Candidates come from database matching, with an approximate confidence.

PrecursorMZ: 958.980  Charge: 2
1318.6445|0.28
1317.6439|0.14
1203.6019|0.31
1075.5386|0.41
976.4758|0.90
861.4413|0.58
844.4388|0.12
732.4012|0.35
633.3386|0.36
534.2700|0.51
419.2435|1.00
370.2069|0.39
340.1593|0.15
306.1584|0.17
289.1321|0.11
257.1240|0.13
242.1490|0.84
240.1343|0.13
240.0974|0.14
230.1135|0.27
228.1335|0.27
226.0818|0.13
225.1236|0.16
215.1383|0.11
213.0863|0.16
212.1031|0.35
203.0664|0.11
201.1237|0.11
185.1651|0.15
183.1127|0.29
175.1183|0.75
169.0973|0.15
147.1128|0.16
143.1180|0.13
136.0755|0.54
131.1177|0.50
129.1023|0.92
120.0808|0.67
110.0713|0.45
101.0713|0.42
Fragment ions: y1 (175.1183) | y2 (306.1584) | y3 (419.2435) | y4 (534.2700) | y5 (633.3386) | y6 (732.4012) | y7 (861.4413) | y8 (976.4758) | y9 (1075.5386) | y10 (1203.6019) | y11 (1317.6439) | b2 (242.1490) | b3 (370.2069) | y2-NH3 (289.1321) | b2-NH3 (225.1236) | int(QT-H2O) (212.1031) | int(QV) (228.1335) | int(QT) (230.1135) | int(QQ) (257.1240) | Imm-Q (101.0713) | y11 M+1 (1318.6445)
What it could be: {"LQQTQNQVDEVVDIMR picked at isotope +1": "90%"}
Share of listed intensity explained: 63%; Observed mass: 1915.945 Da (M+1 peak); Order not shown by the fragments: L1-Q2, T4-Q5

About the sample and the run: Species of origin: Homo sapiens. Sample conditions: strain: HUVEC (primary human umbilical vein endothelial cells); material: endothelial cells; treatment: interleukin 1-beta; extract: cytoplasmic fraction; method: Q Exactive, data-dependent acquisition, label-free. The digestion used trypsin. Fragmentation | HCD.